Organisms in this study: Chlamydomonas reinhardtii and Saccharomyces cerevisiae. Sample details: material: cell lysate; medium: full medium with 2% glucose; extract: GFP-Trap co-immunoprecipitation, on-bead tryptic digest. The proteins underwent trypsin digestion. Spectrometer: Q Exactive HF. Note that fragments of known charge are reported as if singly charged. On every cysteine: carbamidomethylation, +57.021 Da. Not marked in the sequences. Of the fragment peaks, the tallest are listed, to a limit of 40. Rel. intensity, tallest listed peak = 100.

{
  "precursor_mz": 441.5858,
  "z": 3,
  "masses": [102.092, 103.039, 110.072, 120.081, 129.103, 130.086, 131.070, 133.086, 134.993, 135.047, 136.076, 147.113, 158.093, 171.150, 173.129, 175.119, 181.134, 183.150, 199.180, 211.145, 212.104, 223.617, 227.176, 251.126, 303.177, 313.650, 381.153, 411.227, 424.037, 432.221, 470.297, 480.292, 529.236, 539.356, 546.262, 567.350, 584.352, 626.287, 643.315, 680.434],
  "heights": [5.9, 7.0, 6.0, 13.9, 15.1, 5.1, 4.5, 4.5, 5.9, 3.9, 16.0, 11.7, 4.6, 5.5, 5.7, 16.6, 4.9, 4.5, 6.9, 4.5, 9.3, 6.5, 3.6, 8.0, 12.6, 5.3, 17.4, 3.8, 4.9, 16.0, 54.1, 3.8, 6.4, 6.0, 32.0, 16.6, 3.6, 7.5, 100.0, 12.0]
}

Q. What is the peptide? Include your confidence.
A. KVEIPLPNEAGR, very strong, 99%

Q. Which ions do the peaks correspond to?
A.
mz,ion
158.093,y1-NH3
175.119,y1
211.145,b2-NH3
212.104,int(PN)
303.177,y3
313.650,y6-NH3²⁺
432.221,y4
470.297,b4
529.236,y5-NH3
539.356,a5
546.262,y5
567.350,b5
626.287,y6-NH3
643.315,y6
680.434,b6

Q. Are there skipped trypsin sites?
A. The chain stayed uncut after K1, which makes 1.

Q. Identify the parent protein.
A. 26S proteasome subunit RPT4 (RPT4, P53549, Saccharomyces cerevisiae), residues 346 to 357.

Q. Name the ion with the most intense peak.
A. m/z 643.315 represents y6, namely the last 6 residues (PNEAGR), charge 1+.